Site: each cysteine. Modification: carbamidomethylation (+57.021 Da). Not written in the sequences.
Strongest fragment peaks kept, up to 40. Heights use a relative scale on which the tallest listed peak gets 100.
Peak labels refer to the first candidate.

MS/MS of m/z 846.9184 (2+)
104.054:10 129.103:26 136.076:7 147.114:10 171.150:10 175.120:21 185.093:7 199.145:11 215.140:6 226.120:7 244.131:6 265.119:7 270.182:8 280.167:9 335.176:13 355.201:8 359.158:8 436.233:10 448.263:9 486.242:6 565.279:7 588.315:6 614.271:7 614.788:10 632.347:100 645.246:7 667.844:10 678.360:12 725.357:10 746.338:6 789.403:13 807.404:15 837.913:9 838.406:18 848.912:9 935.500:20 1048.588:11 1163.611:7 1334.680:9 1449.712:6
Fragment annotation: y1 175.120; y3 436.233; y4 565.279; y5 678.360; y6 807.404; y7 935.500; y8 1048.588; y9 1163.611; y11 1334.680; y11^2 667.844; y12 1449.712; y12^2 725.357; y13^2 789.403; b2 244.131; b3 359.158; b6 645.246; b2-H2O 226.120; parent-H2O^2 837.913; parent-NH3^2 838.406
Peptide candidates:
1. DKDGNDIKELEFNR - 99%
Modified residues: none | Error: +6.4 ppm | Cleavages seen: 11 of 13 | From protein: Sidoreflexin (CAALFM_C109470CA, Q5APF5) | Location: 313-326 | Measured neutral mass: 1691.822 Da

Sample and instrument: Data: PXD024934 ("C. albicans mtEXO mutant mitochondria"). Taxonomy: Candida albicans. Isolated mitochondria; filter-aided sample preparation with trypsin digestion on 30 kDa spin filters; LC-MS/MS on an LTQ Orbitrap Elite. Sample details: material: isolated mitochondria; extract: FASP trypsin digest. Digestion was done with trypsin. Measured on LTQ Orbitrap Elite (HCD).